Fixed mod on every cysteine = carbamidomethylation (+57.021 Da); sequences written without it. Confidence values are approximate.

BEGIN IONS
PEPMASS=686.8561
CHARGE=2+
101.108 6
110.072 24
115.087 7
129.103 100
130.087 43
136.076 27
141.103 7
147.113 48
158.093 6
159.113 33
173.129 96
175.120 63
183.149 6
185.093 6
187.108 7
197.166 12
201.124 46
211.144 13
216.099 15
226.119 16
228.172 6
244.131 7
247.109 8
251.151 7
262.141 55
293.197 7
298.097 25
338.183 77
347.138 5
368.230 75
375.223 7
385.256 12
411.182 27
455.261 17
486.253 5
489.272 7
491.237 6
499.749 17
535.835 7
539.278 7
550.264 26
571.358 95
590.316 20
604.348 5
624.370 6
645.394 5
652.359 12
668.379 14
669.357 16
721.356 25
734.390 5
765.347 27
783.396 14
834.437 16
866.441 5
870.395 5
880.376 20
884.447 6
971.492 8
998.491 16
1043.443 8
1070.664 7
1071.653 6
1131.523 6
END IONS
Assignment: KLCHLMTNIDK (confidence 0.99)
Modified residues: only the fixed ones
Molecular formula: C58H101N17O17S2
Share of listed intensity explained: 37%
Bonds covered: 9 of 10
Taxon: Neurospora crassa
Measured neutral mass: 1371.698 Da
Peak labels: a(1) at 101.108, imm(H) at 110.072, y(1)-H2O at 129.103, y(1)-NH3 at 130.087, y(1) at 147.113, y(2)-H2O at 244.131, y(2) at 262.141, int. MTN at 347.138, y(3) at 375.223, int. LCH at 411.182, y(8)^2 at 486.253, y(4) at 489.272, b(8)-NH3^2 at 491.237, b(8)^2 at 499.749, b(4) at 539.278, y(5) at 590.316, b(5) at 652.359, y(6) at 721.356, b(6) at 783.396, y(7) at 834.437, b(7)-H2O at 866.441, b(7) at 884.447, y(8) at 971.492, b(8) at 998.491, y(9) at 1131.523

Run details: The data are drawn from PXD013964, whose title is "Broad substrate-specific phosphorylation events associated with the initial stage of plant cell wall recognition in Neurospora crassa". The sample analysed here came from Neurospora crassa. Recorded for this sample: strain: FGSC 2489; genotype: wild type; medium: Vogel's salts, pre-grown on 2% sucrose; treatment: D-xylose; dose: 2 mM; time: 2 minute. Enzyme used for proteolysis: trypsin. Recorded on Q Exactive.